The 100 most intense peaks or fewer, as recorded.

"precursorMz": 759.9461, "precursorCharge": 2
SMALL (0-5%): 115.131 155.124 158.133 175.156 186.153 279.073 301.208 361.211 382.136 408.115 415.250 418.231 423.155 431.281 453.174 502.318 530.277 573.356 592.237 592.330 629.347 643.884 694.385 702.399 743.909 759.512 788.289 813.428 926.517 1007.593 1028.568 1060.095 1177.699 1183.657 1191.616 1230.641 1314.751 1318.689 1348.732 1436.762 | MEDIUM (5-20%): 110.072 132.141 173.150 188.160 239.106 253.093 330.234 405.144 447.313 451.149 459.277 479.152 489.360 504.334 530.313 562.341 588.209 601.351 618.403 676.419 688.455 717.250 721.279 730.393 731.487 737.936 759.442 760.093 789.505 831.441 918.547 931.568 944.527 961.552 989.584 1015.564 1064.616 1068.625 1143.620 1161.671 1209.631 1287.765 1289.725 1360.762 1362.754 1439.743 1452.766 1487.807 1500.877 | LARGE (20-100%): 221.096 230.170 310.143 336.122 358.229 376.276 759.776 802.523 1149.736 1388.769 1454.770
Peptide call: [TMT6plex]-QTAAETLAQK[TMT6plex]
Reliability: 99%
PTMs: a TMT 6/10/11-plex tag on the N-terminus and a TMT 6/10/11-plex tag on K10 | Chemical formula: C60[13C]8H117N15[15N]2O21 | Calculated mass: 1517.8819 Da | Protein match: Pyruvate dehydrogenase E1 component subunit alpha (pdhA, P60089) | Location: 215-224 | Protein's organism: Staphylococcus aureus | Neutral mass: 1517.878 Da | Order taken from the database: none
Peak assignments: 230.170 is cleaved tag; 330.234 is a1; 358.229 is b1; 376.276 is y1; 431.281 is a2; 459.277 is b2; 502.318 is a3; 504.334 is y2; 530.313 is b3; 573.356 is a4; 601.351 is b4; 688.455 is y4; 702.399 is a5; 730.393 is b5; 789.505 is y5; 813.428 is b6-H2O; 831.441 is b6; 918.547 is y6; 926.517 is b7-H2O; 944.527 is b7; 989.584 is y7; 1015.564 is b8; 1143.620 is b9; 1161.671 is y9

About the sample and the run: The sample material stems from Staphylococcus aureus. Sample details: tmt mix: ticagrelor doses and temperatures (2D thermal proteome profiling). The sample was digested using trypsin. The instrument used was Q Exactive.